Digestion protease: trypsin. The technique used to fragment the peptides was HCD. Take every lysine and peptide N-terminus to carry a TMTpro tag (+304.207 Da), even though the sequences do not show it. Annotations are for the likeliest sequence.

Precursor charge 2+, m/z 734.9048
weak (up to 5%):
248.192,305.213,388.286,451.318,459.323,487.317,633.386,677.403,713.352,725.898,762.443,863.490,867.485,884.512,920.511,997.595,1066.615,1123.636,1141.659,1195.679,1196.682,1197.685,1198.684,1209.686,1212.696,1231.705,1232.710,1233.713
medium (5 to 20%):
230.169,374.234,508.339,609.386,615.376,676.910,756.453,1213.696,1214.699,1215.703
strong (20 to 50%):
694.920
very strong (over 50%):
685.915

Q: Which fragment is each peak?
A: 305.213 tag ion | 451.318 y_1 | 487.317 b_2-H3PO4 | 508.339 y_2 | 609.386 y_3 | 615.376 b_3-H3PO4 | 685.915 p-H3PO4++ | 713.352 b_3 | 725.898 p-H2O++ | 756.453 y_4 | 762.443 b_4-H3PO4 | 863.490 b_5-H3PO4 | 867.485 y_5-NH3 | 884.512 y_5 | 920.511 b_6-H3PO4 | 997.595 y_6

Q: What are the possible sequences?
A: S[+79.9663]LQFTGK (99%)

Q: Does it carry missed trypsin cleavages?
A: Zero.

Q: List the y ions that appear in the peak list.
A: y1, y2, y3, y4, y5 and y6.

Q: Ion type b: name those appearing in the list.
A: b3.

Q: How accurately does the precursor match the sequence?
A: Calculation gives m/z 734.9065, hence an error of -2.3 ppm.